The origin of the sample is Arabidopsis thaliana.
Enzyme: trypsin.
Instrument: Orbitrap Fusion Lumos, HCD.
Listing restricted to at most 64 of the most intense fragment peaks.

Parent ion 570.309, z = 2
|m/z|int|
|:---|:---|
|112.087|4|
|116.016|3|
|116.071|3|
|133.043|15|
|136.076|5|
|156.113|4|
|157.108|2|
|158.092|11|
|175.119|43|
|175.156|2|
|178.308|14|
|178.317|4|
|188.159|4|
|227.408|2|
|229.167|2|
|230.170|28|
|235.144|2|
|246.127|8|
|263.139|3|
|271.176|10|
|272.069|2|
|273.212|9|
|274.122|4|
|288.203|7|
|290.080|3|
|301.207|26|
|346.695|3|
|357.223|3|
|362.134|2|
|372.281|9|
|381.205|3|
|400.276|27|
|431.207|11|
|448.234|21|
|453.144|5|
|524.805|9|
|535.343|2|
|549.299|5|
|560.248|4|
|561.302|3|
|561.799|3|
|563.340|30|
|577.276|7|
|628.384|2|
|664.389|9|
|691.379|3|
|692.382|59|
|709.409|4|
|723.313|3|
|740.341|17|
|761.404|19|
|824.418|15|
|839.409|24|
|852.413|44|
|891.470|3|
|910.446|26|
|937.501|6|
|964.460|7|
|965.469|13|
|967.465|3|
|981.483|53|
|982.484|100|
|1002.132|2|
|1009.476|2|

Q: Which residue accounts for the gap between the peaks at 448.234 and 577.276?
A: The gap is 129.042, which matches glutamate (E), residue mass 129.043.

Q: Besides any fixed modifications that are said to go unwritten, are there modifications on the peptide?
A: Yes. What should be reported: a TMT 6/10/11-plex tag on the N-terminus and carbamidomethylation on C5.

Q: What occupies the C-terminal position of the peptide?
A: Arginine, written R.

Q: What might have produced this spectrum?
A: (tmt)-AVYEC(cam)LR
Posterior probability: 99%

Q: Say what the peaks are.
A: 692.382 -> b4+, 852.413 -> b5+, 175.119 -> y1+, 563.340 -> b3+, 230.170 -> whole tag, 400.276 -> b2+, 301.207 -> b1+, 839.409 -> y6+, 448.234 -> y3+, 740.341 -> y5+, 133.043 -> immonium C(cam), 824.418 -> a5+, 158.092 -> y1-NH3+, 431.207 -> y3-NH3+, 271.176 -> y2-NH3+, 273.212 -> a1+, 664.389 -> a4+, 372.281 -> a2+, 246.127 -> internal-C(cam)L-CO, 577.276 -> y4+, 288.203 -> y2+, 453.144 -> internal-YEC(cam), 136.076 -> immonium Y, 560.248 -> y4-NH3+, 274.122 -> internal-C(cam)L, 112.087 -> immonium R-NH3, 723.313 -> y5-NH3+, 290.080 -> internal-EC(cam), 561.302 -> p-H2O++, 561.799 -> p-NH3++, 263.139 -> internal-VY, 535.343 -> a3+, 272.069 -> internal-EC(cam)-H2O, 157.108 -> y1-H2O+, 235.144 -> internal-VY-CO

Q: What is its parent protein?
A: Ribulose bisphosphate carboxylase large chain (rbcL, O03042), residues 188 to 194 (not unique: other genes encoding it, 4).

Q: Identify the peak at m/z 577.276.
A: The signal at m/z 577.276 is annotated y4+: the last 4 residues (ECLR), charge 1+.

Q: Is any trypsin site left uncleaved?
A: None were missed.